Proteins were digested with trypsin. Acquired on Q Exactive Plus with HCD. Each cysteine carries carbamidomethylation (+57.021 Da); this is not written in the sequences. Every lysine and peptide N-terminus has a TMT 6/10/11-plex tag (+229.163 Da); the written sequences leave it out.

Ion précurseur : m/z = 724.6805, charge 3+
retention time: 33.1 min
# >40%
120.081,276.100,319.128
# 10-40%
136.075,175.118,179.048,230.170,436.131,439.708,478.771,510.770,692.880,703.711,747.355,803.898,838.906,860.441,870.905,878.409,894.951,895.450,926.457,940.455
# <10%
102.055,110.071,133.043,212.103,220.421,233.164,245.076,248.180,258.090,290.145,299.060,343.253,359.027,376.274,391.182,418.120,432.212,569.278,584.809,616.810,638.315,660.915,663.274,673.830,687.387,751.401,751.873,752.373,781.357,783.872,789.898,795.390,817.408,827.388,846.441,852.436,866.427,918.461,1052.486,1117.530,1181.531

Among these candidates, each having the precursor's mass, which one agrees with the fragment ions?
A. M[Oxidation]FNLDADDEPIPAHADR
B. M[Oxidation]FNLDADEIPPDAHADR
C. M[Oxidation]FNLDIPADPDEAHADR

B, namely M[Oxidation]FNLDADEIPPDAHADR. b and y ions that find a matching peak: 7 for A, 12 for B and 6 for C.

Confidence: very high, 99%
Fragment ions:
  120.081 imm(F)
  439.708 y8 2+
  878.409 y8
  175.118 y1
  230.170 whole tag
  1181.531 b8
  781.357 y7
  569.278 y5
  391.182 y7 2+
  102.055 imm(E)
  638.315 b3
  290.145 y2
  866.427 b5
  110.071 imm(H)
  1117.530 b8-CH4SO
  1052.486 b7
  751.401 b4